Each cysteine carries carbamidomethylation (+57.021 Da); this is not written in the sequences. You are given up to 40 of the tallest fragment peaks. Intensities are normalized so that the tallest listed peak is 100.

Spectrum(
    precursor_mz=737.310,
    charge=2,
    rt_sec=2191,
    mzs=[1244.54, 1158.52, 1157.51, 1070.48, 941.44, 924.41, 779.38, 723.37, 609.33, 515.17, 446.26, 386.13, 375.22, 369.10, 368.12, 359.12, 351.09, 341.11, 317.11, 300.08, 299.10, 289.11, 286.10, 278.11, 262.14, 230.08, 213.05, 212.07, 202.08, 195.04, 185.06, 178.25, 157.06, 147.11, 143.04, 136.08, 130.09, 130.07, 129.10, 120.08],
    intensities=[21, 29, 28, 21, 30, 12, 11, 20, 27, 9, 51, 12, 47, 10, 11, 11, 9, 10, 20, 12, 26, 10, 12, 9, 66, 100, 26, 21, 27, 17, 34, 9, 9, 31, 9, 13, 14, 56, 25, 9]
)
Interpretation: DNSSEW[Dioxidation]NYALDK (confidence 0.90)
Modifications: dioxidation on W6 | Chemical formula: C62H88N16O26 | Precursor neutral mass: 1472.605 Da | Residues the ladder does not order: D1-N2
Ion assignments: 230.08 b2 | 262.14 y2 | 446.26 y4 | 375.22 y3 | 147.11 y1 | 941.44 y7 | 1158.52 y9 iso1 | 1157.51 y9 | 609.33 y5 | 202.08 a2 | 213.05 b2-NH3 | 299.10 b3-H2O | 129.10 y1-H2O | 1244.54 y10 | 1070.48 y8 | 212.07 b2-H2O | 723.37 y6 | 317.11 b3 | 130.09 y1-NH3 | 136.08 imm(Y) | 924.41 y7-NH3 | 300.08 b3-NH3 | 386.13 b4-H2O | 289.11 a3 | 515.17 b5-H2O | 278.11 NY internal

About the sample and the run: This one is from Prevotella intermedia ATCC 25611 = DSM 20706. Experimental condition: strain: ATCC 25611. Enzymatic digestion was performed using trypsin. The experiment used Orbitrap Fusion Lumos as its mass spectrometer.